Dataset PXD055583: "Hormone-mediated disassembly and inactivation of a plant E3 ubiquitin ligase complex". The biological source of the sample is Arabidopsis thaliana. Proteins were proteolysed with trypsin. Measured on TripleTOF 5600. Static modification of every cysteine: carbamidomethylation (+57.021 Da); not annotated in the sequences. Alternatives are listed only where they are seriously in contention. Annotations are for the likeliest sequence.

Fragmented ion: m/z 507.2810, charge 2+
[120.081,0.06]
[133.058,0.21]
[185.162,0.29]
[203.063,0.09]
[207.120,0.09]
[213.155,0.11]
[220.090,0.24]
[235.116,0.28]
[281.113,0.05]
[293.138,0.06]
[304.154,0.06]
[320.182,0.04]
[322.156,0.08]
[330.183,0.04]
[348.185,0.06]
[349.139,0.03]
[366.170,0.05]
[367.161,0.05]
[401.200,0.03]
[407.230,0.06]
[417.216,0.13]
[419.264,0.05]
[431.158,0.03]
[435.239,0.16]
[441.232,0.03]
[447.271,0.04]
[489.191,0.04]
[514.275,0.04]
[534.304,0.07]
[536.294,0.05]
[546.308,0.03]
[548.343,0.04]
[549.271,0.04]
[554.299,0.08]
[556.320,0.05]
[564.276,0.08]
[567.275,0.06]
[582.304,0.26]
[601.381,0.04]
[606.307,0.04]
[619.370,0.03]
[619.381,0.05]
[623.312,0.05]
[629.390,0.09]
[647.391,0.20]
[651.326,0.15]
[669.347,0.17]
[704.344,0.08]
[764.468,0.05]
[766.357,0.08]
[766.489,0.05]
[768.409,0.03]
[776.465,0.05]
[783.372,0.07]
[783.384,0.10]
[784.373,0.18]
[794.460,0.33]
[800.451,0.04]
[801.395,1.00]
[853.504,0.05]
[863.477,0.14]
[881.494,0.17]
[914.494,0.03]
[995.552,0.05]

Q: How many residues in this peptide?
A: Residues: 9.

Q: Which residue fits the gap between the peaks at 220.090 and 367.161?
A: A difference of 147.071 is observed; it matches phenylalanine (F), residue mass 147.068.

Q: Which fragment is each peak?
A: {"220.09": "y2+", "367.16": "y3+", "567.28": "y5+", "704.34": "y6+", "801.40": "y7+", "401.20": "y7++", "447.27": "b4+", "534.30": "b5+", "647.39": "b6+", "794.46": "b7+", "881.49": "b8+", "203.06": "y2-NH3+", "549.27": "y5-H2O+", "783.38": "y7-H2O+", "784.37": "y7-NH3+", "863.48": "b8-H2O+", "185.16": "a2+", "435.24": "internal LPHS", "582.30": "internal PHSLF", "120.08": "imm F"}

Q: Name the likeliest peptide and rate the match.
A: VLPHSLFSN (near certain, 99%)

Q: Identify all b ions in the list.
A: b4, b5, b6, b7 and b8.